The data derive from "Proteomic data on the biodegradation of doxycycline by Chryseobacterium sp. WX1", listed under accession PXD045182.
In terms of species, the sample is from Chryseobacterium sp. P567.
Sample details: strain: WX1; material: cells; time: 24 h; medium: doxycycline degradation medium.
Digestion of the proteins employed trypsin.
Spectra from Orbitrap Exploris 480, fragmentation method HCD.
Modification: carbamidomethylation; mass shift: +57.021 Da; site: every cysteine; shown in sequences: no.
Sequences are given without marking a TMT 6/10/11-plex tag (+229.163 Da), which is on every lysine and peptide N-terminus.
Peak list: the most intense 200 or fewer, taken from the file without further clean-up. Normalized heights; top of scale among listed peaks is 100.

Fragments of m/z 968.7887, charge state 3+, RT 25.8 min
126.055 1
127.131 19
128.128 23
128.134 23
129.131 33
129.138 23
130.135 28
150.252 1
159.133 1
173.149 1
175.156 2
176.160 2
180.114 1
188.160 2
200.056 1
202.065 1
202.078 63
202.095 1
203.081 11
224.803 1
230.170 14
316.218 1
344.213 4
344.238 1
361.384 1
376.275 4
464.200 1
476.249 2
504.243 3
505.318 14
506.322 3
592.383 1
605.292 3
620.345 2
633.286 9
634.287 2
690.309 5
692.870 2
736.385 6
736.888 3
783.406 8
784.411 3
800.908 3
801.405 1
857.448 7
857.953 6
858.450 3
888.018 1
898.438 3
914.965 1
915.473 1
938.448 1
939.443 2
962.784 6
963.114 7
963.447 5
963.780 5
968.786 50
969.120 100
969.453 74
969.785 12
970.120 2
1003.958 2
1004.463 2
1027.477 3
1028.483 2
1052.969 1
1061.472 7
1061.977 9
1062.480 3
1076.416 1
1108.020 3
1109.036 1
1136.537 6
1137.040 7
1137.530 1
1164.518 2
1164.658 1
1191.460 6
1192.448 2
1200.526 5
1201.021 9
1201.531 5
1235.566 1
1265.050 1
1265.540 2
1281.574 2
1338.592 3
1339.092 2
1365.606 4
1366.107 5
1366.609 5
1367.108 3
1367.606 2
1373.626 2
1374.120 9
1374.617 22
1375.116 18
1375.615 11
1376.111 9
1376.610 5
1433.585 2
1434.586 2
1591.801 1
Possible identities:
1. NCEGPCEDLESKEDYDEK [0.99]
Precursor error: +1.1 ppm | Backbone bonds with an ion: 15 of 17 | Precursor neutral mass: 2903.344 Da | Order taken from the database: P5-E7
Matched peaks: reporter 127.131, reporter 128.128, reporter 128.134, reporter 129.131, reporter 129.138, reporter 130.135, cleaved tag 230.170, a(1) 316.218, b(1) 344.213, y(1) 376.275, a(2) 476.249, b(2) 504.243, y(2) 505.318, y(2) isotope 506.322, a(3) 605.292, y(3) 620.345, b(3) 633.286, b(3) isotope 634.287, b(4) 690.309, y(7)²⁺ 692.870, y(8)²⁺ 736.385, y(8)²⁺ isotope 736.888, y(4) 783.406, y(4) isotope 784.411, y(9)²⁺ 800.908, y(9)²⁺ isotope 801.405, y(10)²⁺ 857.448, y(10)²⁺ isotope 857.953, y(10)²⁺ 2nd isotope 858.450, y(5) 898.438, y(11)²⁺ 914.965, y(11)²⁺ isotope 915.473, b(12)²⁺ 939.443, parent-H2O³⁺ 962.784, parent-H2O³⁺ isotope 963.114, parent-H2O³⁺ 2nd isotope 963.447, parent-H2O³⁺ 3rd isotope 963.780, parent³⁺ 968.786, parent³⁺ isotope 969.120, parent³⁺ 2nd isotope 969.453, parent³⁺ 3rd isotope 969.785, b(13)²⁺ 1003.958, b(13)²⁺ isotope 1004.463, y(6) 1027.477, y(6) isotope 1028.483, b(14)-NH3²⁺ 1052.969, b(14)²⁺ 1061.472, b(14)²⁺ isotope 1061.977, b(14)²⁺ 2nd isotope 1062.480, y(14)²⁺ 1108.020, y(15)²⁺ 1136.537, y(15)²⁺ isotope 1137.040, b(8) 1191.460, b(16)²⁺ 1200.526, b(16)²⁺ isotope 1201.021, b(16)²⁺ 2nd isotope 1201.531, b(17)²⁺ 1265.050, b(10) 1433.585, b(10) isotope 1434.586